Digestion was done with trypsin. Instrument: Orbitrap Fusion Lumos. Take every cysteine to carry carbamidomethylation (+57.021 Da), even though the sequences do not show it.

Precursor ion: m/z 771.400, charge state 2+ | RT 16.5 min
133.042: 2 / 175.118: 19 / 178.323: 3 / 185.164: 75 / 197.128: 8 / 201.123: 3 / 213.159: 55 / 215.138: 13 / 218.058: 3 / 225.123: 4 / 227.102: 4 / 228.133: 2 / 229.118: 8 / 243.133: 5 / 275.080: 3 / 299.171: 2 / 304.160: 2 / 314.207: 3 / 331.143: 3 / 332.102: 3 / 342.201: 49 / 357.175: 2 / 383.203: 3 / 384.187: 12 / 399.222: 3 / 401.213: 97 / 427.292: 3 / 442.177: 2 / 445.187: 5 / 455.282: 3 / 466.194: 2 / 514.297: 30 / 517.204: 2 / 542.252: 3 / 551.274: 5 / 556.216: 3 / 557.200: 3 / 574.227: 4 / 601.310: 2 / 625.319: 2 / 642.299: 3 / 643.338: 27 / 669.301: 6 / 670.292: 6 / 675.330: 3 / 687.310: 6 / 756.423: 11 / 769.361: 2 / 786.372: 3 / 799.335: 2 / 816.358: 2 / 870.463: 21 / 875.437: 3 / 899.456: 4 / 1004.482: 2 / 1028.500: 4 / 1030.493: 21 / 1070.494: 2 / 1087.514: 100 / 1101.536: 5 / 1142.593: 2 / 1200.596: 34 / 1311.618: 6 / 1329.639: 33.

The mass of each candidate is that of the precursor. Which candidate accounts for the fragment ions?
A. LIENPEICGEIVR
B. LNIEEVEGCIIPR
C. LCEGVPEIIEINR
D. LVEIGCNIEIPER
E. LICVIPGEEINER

Candidate D. b and y ions matched to peaks: 1 for A, 3 for B, 1 for C, 17 for D and 2 for E.

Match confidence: almost certain
Annotation:
- 133.042: immonium C(cam)
- 175.118: y1
- 185.164: a2
- 201.123: VE-CO internal
- 213.159: b2
- 215.138: EI-CO internal
- 218.058: GC internal
- 225.123: EI-H2O internal
- 227.102: PE internal
- 228.133: NI internal
- 229.118: VE internal
- 243.133: EI internal
- 275.080: CN internal
- 304.160: y2
- 314.207: a3
- 331.143: IGC internal
- 332.102: GCN internal
- 342.201: b3
- 357.175: NIE internal
- 383.203: y3-H2O
- 384.187: y3-NH3
- 399.222: VEIG internal
- 401.213: y3
- 427.292: a4
- 445.187: IGCN internal
- 455.282: b4
- 514.297: y4
- 517.204: CNIE internal
- 625.319: y5-H2O
- 643.338: y5
- 756.423: y6
- 786.372: b7
- 870.463: y7
- 899.456: b8
- 1028.500: b9
- 1030.493: y8
- 1070.494: y9-NH3
- 1087.514: y9
- 1200.596: y10
- 1311.618: y11-H2O
- 1329.639: y11